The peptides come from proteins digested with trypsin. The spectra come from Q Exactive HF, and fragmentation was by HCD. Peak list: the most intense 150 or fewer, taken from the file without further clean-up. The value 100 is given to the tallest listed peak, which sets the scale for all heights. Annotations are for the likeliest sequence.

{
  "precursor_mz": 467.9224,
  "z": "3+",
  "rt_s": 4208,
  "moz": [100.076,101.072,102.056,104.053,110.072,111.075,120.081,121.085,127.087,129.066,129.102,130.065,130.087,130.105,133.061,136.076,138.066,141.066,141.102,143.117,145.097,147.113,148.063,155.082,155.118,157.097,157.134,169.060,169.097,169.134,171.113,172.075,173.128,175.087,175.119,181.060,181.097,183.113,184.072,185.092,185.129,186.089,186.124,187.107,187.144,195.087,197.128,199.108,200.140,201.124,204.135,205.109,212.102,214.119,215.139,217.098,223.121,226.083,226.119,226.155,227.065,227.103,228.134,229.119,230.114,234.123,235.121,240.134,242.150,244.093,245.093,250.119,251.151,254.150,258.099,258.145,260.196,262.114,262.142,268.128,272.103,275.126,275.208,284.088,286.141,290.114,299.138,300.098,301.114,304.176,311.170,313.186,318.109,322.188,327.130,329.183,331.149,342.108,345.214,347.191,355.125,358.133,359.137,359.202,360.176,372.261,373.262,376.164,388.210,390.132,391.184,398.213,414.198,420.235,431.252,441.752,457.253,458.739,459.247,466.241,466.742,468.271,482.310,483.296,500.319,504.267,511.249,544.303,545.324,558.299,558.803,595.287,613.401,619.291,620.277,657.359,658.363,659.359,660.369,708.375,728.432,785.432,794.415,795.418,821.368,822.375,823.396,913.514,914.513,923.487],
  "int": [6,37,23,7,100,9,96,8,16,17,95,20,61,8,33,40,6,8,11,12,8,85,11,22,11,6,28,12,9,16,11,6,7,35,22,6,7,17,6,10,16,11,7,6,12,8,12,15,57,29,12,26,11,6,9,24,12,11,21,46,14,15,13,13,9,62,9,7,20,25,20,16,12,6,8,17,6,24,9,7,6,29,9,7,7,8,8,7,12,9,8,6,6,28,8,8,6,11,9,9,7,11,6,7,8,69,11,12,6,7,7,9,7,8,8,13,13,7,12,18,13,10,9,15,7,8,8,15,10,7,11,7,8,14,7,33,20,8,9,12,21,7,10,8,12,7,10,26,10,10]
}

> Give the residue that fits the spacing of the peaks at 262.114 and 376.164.
The match is asparagine (N): gap 114.050, residue mass 114.043.

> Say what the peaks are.
y1 +K = 147.113, y2 +K = 275.208, y3 +P = 372.261, y4 +Q = 500.319, y5 +I = 613.401, y6 +D = 728.432, y8 +GQ = 913.514, y8^2 = 457.253, b2 +NF = 262.114, b3 +N = 376.164, y1-H2O = 129.102, y1-NH3 = 130.087, y4-H2O = 482.310, y4-NH3 = 483.296, y4-NH3^2 = 242.150, y7-NH3^2 = 420.235, a2 = 234.123, internal GQD = 301.114, internal IGQD = 414.198, imm Q = 101.072, imm F = 120.081, imm F+i = 121.085, y1-H2O+i = 130.105, y3+i = 373.262, y8+i = 914.513

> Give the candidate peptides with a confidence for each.
NFNIGQDIQPKK 99%

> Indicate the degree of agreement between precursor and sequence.
The calculated value is m/z 467.9210, and the resulting error is +3.0 ppm.

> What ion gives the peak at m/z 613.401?
The peak at m/z 613.401 is y5: the last 5 residues (IQPKK), charge 1+.

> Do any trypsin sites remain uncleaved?
It contains 1, located after K11.